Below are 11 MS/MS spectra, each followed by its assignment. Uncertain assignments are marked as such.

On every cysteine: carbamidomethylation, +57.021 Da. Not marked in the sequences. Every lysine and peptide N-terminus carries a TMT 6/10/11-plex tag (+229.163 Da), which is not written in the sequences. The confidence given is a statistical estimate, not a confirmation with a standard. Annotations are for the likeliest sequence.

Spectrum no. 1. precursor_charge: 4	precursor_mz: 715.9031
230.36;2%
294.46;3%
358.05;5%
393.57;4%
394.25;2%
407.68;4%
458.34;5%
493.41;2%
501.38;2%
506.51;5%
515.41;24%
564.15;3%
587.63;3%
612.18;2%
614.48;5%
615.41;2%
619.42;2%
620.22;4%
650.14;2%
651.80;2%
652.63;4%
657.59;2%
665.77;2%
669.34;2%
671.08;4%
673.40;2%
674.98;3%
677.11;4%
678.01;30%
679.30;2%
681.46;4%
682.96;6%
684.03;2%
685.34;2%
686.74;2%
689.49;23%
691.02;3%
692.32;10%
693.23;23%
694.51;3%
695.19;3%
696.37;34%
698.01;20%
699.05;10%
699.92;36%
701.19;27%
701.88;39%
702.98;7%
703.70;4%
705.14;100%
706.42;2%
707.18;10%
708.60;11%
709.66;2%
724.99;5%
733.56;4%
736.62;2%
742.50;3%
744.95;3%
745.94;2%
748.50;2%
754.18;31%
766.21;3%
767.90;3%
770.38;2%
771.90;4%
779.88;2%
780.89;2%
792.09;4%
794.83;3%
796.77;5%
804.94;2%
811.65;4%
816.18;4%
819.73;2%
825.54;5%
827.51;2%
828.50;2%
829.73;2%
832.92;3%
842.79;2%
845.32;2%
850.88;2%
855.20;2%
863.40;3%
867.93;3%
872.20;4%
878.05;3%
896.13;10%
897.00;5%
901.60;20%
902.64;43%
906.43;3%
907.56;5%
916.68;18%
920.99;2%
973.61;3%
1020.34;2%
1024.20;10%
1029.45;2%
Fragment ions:
906.43: y8
689.49: y10^2 +KN
754.18: y11^2 +E
916.68: y14^2 +PID
1024.20: y16^2 +TN
515.41: b5^2
678.01: b8^2 +PID
705.14: b13^3
896.13: b18^3
Call: KQVTNPIDEKNGTSNCIVR (confidence 0.99)
Modified residues: only the fixed ones
Bonds covered: 7 of 18
From protein: DNA-directed RNA polymerase I subunit RPA43 (RPA43, P46669)
Position in protein: 22-40
Organism: Saccharomyces cerevisiae

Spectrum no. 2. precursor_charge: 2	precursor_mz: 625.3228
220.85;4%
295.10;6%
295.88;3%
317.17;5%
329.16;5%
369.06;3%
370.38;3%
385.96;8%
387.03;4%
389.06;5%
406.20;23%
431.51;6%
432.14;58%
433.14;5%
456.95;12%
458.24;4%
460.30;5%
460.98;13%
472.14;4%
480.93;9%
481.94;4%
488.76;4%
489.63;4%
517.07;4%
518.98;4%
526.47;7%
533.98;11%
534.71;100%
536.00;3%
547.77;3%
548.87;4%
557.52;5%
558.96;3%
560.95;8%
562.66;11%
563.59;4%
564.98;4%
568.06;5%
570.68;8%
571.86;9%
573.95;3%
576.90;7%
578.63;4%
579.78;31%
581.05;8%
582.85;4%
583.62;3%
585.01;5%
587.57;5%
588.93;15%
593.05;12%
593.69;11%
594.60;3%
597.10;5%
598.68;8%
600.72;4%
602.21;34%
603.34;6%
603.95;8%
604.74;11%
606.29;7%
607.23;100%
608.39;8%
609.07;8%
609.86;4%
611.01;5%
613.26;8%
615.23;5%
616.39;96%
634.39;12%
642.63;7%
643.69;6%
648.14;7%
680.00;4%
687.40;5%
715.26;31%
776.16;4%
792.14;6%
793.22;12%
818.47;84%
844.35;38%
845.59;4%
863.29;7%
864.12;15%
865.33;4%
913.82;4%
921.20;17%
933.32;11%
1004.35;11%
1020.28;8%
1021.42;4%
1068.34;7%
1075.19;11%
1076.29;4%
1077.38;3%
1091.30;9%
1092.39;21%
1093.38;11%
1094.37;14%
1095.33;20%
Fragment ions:
406.20: y3 +CAR
648.14: y5 +IE
818.47: y7 +GL
933.32: y8 +D
317.17: b1 +S
432.14: b2 +D
602.21: b4 +GL
715.26: b5 +I
844.35: b6 +E
1004.35: b7 +C
389.06: y3-NH3
517.07: y4-H2O
616.39: precursor-H2O^2
433.14: b2 isotope
603.34: b4 isotope
Call: SDGLIECAR (confidence 0.99)
Modified residues: only the fixed ones
Bonds covered: 6 of 8
From protein: tRNA (carboxymethyluridine(34)-5-O)-methyltransferase (TRM9, P49957)
Position in protein: 74-82
Organism: Saccharomyces cerevisiae

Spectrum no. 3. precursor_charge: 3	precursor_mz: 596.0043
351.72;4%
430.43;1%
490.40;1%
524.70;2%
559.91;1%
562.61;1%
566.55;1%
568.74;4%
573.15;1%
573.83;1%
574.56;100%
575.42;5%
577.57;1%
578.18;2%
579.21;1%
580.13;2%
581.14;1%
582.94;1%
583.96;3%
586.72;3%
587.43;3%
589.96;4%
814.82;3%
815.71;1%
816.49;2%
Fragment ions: none
Call: unknown

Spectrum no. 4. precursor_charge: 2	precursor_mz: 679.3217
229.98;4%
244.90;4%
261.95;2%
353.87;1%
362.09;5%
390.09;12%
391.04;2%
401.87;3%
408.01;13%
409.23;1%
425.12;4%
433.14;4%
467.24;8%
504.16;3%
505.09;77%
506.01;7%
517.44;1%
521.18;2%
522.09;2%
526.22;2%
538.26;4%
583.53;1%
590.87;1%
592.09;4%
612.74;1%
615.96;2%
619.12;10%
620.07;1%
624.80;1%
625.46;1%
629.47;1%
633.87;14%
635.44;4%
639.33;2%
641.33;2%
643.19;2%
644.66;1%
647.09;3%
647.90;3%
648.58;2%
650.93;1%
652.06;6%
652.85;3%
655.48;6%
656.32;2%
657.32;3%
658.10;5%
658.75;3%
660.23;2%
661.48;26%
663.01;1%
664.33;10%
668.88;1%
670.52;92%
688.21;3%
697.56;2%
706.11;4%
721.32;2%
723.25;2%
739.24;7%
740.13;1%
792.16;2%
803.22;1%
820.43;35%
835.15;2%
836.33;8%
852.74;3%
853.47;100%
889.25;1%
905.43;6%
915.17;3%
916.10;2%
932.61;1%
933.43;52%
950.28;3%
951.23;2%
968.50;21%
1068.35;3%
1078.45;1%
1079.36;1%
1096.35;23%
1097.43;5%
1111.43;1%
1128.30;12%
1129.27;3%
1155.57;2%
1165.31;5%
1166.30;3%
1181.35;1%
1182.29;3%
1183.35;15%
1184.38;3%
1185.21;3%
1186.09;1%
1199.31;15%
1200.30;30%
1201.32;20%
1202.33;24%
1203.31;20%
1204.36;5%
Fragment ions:
425.12: y3 +YSR
538.26: y4 +L
739.24: y6 +SN
853.47: y7 +N
968.50: y8 +D
390.09: b1 +C
505.09: b2 +D
619.12: b3 +N
706.11: b4 +S
820.43: b5 +N
933.43: b6 +L
1096.35: b7 +Y
1183.35: b8 +S
408.01: y3-NH3
836.33: y7-NH3
950.28: y8-H2O
688.21: b4-H2O
915.17: b6-H2O
1165.31: b8-H2O
362.09: a1
1068.35: a7
670.52: precursor-H2O^2
391.04: b1 isotope
506.01: b2 isotope
620.07: b3 isotope
740.13: y6 isotope
1097.43: b7 isotope
1184.38: b8 isotope
Call: CDNSNLYSR (confidence 0.99)
Modified residues: only the fixed ones
Bonds covered: 8 of 8
From protein: Adenylate kinase isoenzyme 6 homolog FAP7 (FAP7, Q12055)
Position in protein: 102-110
Organism: Saccharomyces cerevisiae

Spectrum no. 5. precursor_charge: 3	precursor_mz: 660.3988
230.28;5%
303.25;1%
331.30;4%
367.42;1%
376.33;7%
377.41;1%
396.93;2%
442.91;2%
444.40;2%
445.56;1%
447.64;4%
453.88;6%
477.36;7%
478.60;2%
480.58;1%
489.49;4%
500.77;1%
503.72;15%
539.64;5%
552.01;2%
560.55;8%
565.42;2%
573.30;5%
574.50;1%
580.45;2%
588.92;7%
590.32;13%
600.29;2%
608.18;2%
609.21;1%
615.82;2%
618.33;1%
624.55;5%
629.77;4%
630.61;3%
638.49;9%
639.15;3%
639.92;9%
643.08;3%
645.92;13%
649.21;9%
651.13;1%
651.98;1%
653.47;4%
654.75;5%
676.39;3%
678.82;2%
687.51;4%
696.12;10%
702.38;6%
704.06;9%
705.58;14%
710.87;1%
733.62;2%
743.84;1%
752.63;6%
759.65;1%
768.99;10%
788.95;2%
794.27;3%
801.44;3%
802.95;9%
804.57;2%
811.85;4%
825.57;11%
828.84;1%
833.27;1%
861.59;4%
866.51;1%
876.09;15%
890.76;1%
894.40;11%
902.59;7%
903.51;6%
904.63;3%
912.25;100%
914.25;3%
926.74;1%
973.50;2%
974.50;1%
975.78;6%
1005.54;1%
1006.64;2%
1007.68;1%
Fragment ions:
376.33: y1 +K
733.62: y2 +K
503.72: y4^2 +LC
539.64: y5^2 +A
590.32: y6^2 +T
704.06: y8^2 +EV
331.30: b1 +T
444.40: b2 +I
573.30: b3 +E
702.38: b4 +E
801.44: b5 +V
902.59: b6 +T
802.95: b10^2
377.41: y1 isotope
445.56: b2 isotope
574.50: b3 isotope
Call: TIEEVTALCKK (confidence 0.99)
Modified residues: only the fixed ones
Bonds covered: 9 of 10
From protein: Phosphoribomutase (PRM15, Q03262)
Position in protein: 29-39
Organism: Saccharomyces cerevisiae

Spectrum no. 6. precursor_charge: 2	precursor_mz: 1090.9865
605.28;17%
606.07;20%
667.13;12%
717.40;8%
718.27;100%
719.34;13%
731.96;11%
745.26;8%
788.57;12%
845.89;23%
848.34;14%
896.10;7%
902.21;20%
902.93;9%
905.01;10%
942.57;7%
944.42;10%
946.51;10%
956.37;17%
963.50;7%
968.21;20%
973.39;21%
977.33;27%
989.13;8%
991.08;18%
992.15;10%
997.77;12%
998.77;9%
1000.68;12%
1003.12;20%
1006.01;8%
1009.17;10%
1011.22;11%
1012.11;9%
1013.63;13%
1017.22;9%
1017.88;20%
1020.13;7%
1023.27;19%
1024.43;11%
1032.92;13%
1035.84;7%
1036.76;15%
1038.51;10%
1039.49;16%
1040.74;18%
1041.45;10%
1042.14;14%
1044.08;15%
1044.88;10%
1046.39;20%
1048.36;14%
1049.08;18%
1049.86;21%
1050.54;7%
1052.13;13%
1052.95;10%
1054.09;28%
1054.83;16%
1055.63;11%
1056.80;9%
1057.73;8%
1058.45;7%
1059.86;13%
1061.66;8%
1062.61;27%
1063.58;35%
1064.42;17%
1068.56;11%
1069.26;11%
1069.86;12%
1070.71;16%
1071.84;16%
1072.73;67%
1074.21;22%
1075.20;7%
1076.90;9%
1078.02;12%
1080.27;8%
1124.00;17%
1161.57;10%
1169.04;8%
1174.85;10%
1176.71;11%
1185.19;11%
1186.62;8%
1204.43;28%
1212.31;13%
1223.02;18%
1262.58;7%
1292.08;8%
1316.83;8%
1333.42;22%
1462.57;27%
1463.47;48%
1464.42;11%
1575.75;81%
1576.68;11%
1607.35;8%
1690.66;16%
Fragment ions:
606.07: y5
848.34: y7 +EL
977.33: y8 +E
1463.47: y12
605.28: b3 +MED
718.27: b4 +L
944.42: b6 +PE
1204.43: b8 +M[Oxidation]I
1462.57: b10 +EE
1575.75: b11 +L
1690.66: b12 +D
1464.42: y12 isotope
Call: MEDLPEM[Oxidation]IEELDIDDE (confidence 0.99)
Modified residues: oxidation on M7
Bonds covered: 8 of 15
From protein: Glycerol-3-phosphate dehydrogenase [NAD(+)] 2, mitochondrial (GPD2, P41911)
Position in protein: 425-440
Organism: Saccharomyces cerevisiae

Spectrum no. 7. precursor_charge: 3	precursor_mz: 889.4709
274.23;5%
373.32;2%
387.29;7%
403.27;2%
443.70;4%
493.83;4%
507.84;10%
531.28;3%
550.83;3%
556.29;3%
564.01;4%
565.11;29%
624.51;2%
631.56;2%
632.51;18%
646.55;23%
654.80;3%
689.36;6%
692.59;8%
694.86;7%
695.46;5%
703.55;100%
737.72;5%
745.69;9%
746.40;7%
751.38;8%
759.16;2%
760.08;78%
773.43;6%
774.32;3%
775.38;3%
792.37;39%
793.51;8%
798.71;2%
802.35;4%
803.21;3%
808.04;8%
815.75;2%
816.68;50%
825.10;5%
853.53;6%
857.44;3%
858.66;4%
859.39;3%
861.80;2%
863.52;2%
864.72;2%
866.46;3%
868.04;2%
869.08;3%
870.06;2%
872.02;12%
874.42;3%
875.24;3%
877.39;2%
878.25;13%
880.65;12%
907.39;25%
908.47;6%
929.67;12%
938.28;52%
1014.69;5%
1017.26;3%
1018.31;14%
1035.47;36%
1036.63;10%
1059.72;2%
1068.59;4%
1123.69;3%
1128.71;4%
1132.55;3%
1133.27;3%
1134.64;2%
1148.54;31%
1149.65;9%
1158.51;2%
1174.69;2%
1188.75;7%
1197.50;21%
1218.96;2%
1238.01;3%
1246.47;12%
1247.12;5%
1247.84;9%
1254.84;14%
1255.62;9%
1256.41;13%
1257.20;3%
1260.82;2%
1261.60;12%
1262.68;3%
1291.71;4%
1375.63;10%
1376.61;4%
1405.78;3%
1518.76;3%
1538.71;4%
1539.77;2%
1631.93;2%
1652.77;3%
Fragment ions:
274.23: y2 +VR
403.27: y3 +E
531.28: y4 +Q
632.51: y5 +T
792.37: y6 +C
907.39: y7 +D
1035.47: y8 +Q
1148.54: y9 +L
1261.60: y10 +L
1375.63: y11 +N
1538.71: y12 +Y
1652.77: y13 +N
773.43: b3 +GKE
387.29: b3^2
1014.69: b5 +LQ
507.84: b5^2
1128.71: b6 +N
565.11: b6^2
1291.71: b7 +Y
646.55: b7^2
1405.78: b8 +N
703.55: b8^2
1518.76: b9 +L
760.08: b9^2
1631.93: b10 +L
816.68: b10^2
880.65: b11^2 +Q
938.28: b12^2 +D
1018.31: b13^2 +C
1068.59: b14^2 +T
1132.55: b15^2 +Q
1197.50: b16^2 +E
1246.47: b17^2 +V
775.38: y6-NH3
751.38: b9-NH3^2 or b9-H2O^2
793.51: y6 isotope
908.47: y7 isotope
1036.63: y8 isotope
1149.65: y9 isotope
1262.68: y10 isotope
1376.61: y11 isotope
1539.77: y12 isotope
Call: GKELQNYNLLQDCTQEVR (confidence 0.99)
Modified residues: only the fixed ones
Bonds covered: 14 of 17
From protein: Exocyst complex component EXO70 (EXO70, P19658)
Position in protein: 321-338
Organism: Saccharomyces cerevisiae

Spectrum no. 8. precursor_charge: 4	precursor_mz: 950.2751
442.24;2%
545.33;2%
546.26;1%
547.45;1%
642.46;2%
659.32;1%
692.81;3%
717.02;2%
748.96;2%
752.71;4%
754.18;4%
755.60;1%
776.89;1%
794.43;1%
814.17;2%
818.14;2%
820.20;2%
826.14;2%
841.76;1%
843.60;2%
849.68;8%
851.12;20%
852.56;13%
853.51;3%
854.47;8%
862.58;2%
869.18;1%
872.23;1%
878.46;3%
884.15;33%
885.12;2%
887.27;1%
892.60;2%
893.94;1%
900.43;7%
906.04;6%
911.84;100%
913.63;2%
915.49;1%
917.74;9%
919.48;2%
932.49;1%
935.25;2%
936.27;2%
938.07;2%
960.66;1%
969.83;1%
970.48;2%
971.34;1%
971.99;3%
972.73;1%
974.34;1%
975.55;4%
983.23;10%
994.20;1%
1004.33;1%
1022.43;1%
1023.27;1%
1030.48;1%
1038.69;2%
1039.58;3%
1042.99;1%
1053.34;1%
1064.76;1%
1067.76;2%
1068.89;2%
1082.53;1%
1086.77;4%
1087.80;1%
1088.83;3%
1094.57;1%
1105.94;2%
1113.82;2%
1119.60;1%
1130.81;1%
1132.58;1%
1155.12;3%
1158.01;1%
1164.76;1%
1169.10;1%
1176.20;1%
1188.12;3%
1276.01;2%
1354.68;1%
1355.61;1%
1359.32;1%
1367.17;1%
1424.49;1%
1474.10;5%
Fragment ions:
852.56: y8
1088.83: b5
971.99: b13^2
1474.10: b23^2
919.48: y18-H2O^2
853.51: y8 isotope
Call: VIKECPVVIMDEATQSSEASTLVPLSLPGIR (confidence 0.99)
Modified residues: only the fixed ones
Bonds covered: 3 of 30
From protein: Putative ATP-dependent RNA helicase ECM32 (ECM32, P32644)
Position in protein: 810-840
Organism: Saccharomyces cerevisiae

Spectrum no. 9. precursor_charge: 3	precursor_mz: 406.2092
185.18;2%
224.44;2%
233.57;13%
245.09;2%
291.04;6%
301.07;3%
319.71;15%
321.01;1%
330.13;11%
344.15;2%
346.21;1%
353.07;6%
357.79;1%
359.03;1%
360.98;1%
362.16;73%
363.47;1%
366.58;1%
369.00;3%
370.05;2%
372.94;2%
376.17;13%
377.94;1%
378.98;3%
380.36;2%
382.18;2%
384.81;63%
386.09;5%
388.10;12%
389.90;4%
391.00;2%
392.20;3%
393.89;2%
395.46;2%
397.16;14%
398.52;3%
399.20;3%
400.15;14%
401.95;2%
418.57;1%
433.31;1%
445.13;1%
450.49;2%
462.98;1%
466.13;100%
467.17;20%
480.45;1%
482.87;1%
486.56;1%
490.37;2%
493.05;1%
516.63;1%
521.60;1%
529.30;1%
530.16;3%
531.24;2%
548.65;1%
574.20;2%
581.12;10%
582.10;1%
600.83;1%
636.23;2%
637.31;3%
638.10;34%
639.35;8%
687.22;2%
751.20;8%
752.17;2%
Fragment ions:
369.00: y3 +HGR
466.13: y4 +P
233.57: y4^2
392.20: y7^2 +M[Oxidation]GI
581.12: b3 +M[Oxidation]GM[Oxidation]
638.10: b4 +G
319.71: b4^2
751.20: b5 +I
376.17: b5^2
400.15: precursor-H2O^3
467.17: y4 isotope
582.10: b3 isotope
752.17: b5 isotope
Call: M[Oxidation]GM[Oxidation]GIPHGR (confidence 0.99)
Modified residues: oxidation on M1 and oxidation on M3
Bonds covered: 5 of 8
From protein: Cell morphogenesis protein PAG1 (TAO3, P40468)
Position in protein: 2305-2313
Organism: Saccharomyces cerevisiae

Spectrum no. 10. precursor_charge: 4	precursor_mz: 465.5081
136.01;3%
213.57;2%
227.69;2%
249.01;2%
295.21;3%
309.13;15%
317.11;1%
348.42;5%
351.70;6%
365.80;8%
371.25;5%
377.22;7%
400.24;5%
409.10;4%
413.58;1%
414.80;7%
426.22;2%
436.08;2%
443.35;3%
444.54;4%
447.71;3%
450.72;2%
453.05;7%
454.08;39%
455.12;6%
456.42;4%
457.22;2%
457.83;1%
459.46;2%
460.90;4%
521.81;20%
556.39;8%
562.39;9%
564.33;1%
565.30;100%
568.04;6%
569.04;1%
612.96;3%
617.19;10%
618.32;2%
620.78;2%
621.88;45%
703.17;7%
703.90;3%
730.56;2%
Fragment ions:
521.81: y6^2
565.30: y7^2 +S
621.88: y8^2 +L
454.08: b2 +SH
617.19: b3 +Y
309.13: b3^2
365.80: b4^2 +L
562.39: b10^3
426.22: a2
136.01: immonium Y
455.12: b2 isotope
618.32: b3 isotope
Call: SHYLSHCNVKR (confidence 0.99)
Modified residues: only the fixed ones
Bonds covered: 5 of 10
From protein: Carbonic anhydrase (NCE103, P53615)
Position in protein: 165-175
Organism: Saccharomyces cerevisiae

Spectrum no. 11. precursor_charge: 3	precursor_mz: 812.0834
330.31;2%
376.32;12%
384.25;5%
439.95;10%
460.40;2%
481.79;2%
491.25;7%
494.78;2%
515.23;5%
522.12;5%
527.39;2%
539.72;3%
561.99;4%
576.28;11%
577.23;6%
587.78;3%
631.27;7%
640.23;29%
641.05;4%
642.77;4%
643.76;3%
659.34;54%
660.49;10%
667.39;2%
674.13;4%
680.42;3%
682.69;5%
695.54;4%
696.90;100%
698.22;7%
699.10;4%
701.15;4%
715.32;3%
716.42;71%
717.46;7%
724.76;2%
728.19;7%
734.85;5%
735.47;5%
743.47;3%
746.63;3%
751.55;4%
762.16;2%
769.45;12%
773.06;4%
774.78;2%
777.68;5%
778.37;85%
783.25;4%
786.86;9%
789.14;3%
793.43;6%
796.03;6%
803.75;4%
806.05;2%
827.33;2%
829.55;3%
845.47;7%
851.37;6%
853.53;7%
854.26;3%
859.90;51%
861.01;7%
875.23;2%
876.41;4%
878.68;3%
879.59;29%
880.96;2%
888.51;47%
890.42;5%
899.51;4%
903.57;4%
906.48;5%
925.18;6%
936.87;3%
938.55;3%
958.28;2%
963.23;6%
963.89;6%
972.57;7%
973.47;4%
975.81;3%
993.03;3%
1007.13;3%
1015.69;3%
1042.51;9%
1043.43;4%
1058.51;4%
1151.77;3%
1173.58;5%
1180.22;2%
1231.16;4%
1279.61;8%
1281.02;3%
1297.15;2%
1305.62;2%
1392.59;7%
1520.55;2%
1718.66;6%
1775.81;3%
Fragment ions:
376.32: y1 +K
491.25: y2 +D
659.34: y4 +PA
716.42: y5 +G
1042.51: y7 +YY
576.28: b8^2
1279.61: b9 +Q
640.23: b9^2
696.90: b10^2 +I
778.37: b11^2 +Y
859.90: b12^2 +Y
1775.81: b13 +G
888.51: b13^2
769.45: b11-H2O^2
879.59: y6 or b13-H2O^2
660.49: y4 isotope
717.46: y5 isotope
1043.43: y7 isotope
Call: VCVLDDGYQIYYGPADK (confidence 0.99)
Modified residues: only the fixed ones
Bonds covered: 8 of 16
From protein: Pleiotropic ABC efflux transporter of multiple drugs (PDR5, P33302)
Position in protein: 380-396
Organism: Saccharomyces cerevisiae

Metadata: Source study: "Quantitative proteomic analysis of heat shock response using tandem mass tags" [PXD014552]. Taxonomy: Saccharomyces cerevisiae. Yeast proteome changes during the heat shock response were quantified with TMT 2-plex labelling to assess the precision of peptide-level quantitation using multinotch MS3. Each labelled mix combines two conditions, was fractionated by basic-pH reversed-phase chromatography, and was analysed as a series of fractions; three such experiments were run. Fragment masses are of low resolution, good to about 0.5 m/z.